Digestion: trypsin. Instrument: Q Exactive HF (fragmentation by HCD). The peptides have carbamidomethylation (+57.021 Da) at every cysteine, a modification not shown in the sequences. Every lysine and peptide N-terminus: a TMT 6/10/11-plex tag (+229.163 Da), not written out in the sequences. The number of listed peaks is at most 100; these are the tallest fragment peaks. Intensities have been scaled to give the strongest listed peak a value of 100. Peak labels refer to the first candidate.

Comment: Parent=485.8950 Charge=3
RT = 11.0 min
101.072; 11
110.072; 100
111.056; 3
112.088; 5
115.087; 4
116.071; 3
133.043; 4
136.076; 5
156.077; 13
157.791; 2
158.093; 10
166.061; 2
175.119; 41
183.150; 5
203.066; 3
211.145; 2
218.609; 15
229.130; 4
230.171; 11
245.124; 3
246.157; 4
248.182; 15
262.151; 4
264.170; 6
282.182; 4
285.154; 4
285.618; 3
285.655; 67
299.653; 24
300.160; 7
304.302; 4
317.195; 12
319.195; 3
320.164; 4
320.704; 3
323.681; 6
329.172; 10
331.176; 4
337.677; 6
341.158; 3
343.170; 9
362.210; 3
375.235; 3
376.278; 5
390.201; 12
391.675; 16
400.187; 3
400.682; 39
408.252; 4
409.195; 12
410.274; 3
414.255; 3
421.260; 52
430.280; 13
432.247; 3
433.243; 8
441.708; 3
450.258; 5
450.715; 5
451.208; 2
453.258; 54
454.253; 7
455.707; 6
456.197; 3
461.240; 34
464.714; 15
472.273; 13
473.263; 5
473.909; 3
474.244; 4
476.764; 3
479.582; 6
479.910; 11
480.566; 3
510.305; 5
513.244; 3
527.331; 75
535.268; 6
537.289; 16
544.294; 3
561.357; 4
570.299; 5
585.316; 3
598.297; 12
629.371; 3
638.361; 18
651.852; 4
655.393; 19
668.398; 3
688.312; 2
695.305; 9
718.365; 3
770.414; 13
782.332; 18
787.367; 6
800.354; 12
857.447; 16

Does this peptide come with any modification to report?
No.

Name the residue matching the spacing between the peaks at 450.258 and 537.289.
The gap comes to 87.031. The residue that fits is serine (S), residue mass 87.032.

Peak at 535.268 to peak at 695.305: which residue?
Taking the difference yields 160.037, in agreement with cysteine (C) with carbamidomethylation, residue mass 160.031.

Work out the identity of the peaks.
- 110.072: immonium H
- 112.088: immonium R-17
- 133.043: immonium C(cam)
- 136.076: immonium Y
- 158.093: y1-17
- 175.119: y1
- 230.171: whole tag
- 245.124: y2-17
- 262.151: y2
- 337.677: b4^2
- 375.235: y3
- 391.675: y6^2
- 432.247: b2-18
- 450.258: b2
- 535.268: y4
- 537.289: b3
- 695.305: y5
- 782.332: y6

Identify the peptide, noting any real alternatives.
GYSHSCCLSR [99%]
Likely co-fragmented peptide: CAHSDQPLAAR, 3+, precursor 485.58. Ions: y2 246.157, y3 317.195, y4 430.280, b2 461.240, y5 527.331, b3 598.297, y6 655.393, y7 770.414, b5 800.354, y8 857.447